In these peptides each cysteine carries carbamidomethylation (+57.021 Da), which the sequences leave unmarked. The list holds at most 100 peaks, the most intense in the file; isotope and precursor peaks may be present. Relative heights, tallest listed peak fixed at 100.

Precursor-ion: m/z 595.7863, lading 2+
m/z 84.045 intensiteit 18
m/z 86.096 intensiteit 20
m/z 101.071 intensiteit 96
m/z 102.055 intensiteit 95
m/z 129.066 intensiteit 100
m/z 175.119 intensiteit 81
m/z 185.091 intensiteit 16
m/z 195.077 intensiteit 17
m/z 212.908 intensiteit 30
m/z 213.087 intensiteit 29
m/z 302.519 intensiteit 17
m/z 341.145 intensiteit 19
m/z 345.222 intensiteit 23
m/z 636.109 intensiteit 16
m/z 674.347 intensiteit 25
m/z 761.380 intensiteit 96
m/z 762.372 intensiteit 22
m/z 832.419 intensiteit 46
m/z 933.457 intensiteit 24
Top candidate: GAETASAEEVAR - 0.99
Modified residues: none
Theoretical neutral mass: 1189.5575 Da
Precursor mass error: +0.5 ppm
Bonds covered: 7 of 11
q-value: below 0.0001
Order not shown by the fragments: G1-A2, A7-E9, V10-A11
What each peak is:
mz,ion
175.119,y1
345.222,y3
674.347,y6
761.380,y7
832.419,y8
933.457,y9
129.066,b2
341.145,b4-H2O
101.071,a2
84.045,Imm-E-H2O
102.055,Imm-E

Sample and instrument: The specimen is from Microbacterium sp. LEw-1055. Sample conditions: strain: Viu22. enzyme=trypsin. The experiment used Q Exactive HF as its mass spectrometer.